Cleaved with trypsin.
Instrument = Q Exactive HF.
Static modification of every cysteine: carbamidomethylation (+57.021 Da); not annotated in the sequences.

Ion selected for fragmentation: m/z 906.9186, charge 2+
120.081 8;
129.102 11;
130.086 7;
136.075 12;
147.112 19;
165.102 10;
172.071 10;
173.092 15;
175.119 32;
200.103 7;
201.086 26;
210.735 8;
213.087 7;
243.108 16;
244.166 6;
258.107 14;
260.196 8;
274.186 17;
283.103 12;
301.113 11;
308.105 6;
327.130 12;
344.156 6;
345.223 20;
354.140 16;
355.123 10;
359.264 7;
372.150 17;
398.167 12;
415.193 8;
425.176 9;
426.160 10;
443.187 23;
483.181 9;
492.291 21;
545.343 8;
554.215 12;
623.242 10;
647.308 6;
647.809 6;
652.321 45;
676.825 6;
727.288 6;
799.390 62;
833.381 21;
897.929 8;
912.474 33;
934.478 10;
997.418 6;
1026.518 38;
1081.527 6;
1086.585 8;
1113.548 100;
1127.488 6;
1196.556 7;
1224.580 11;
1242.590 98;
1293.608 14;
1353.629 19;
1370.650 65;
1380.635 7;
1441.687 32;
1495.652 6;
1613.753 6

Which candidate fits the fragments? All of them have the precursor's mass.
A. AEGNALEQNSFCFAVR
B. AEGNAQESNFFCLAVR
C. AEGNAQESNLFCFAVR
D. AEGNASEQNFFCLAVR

(C)
Per candidate, the matched b and y ions number 12 for A, 13 for B, 16 for C and 11 for D.

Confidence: confident, 99%
Annotation: y9 at 1113.548 | y10 at 1242.590 | y11 at 1370.650 | y6 at 799.390 | y5 at 652.321 | y8 at 1026.518 | y7 at 912.474 | y12 at 1441.687 | y1 at 175.119 | b2 at 201.086 | b5 at 443.187 | y4 at 492.291 | y3 at 345.223 | y11-17 at 1353.629 | y2 at 274.186 | b4 at 372.150 | b4-18 at 354.140 | GNA internal at 243.108 | a2 at 173.092 | b3 at 258.107 | EGN-18 internal at 283.103 | b6-17 at 554.215 | y10-18 at 1224.580 | EGN internal at 301.113 | GN internal at 172.071 | b4-17 at 355.123 | b5-17 at 426.160 | b5-18 at 425.176 | a5 at 415.193 | immonium F at 120.081 | AQ internal at 200.103 | y11-18^2 at 676.825 | b10-17 at 997.418 | FC internal at 308.105 | a4 at 344.156